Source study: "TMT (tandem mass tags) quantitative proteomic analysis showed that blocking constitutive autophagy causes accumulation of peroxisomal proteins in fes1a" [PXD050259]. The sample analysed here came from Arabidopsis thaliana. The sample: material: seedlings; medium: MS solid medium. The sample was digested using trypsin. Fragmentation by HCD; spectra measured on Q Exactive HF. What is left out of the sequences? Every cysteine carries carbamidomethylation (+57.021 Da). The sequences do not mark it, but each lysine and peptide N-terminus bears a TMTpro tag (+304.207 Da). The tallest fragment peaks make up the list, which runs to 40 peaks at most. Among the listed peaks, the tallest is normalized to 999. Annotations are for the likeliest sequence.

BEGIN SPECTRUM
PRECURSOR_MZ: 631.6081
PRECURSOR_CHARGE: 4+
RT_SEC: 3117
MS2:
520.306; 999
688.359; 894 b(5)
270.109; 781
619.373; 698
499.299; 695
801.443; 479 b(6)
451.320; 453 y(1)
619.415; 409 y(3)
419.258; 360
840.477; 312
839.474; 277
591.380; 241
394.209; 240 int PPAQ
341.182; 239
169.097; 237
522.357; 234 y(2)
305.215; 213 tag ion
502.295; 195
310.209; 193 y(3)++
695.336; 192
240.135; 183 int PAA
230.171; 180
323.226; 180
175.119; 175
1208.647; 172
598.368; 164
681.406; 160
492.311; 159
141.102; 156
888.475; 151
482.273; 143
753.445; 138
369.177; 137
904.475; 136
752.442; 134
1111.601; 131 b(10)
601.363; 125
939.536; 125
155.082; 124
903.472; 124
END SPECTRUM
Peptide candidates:
1. GPGGDIPAAAPPAQTAEVPAK, 90%
Mods: only the fixed ones | Chemical formula: C100[13C]14H185N25[15N]4O34 | Calculated monoisotopic mass: 2522.3990 Da | Precursor error: +1.7 ppm | Bonds covered: 6 of 20 | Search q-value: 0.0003 | Protein's organism: Arabidopsis thaliana | Neutral mass: 2522.403 Da | Order not fixed by the main ion series: G1-D5, P7-A10, P11-V18
Likely also present: NTVPGDVSAM[Oxidation]VPGGIR (3+), giving y(1) 175.12, y(5) 499.30, b(2) 520.31, y(6) 598.37, b(3) 619.37, b(6) 888.48, y(9) 903.47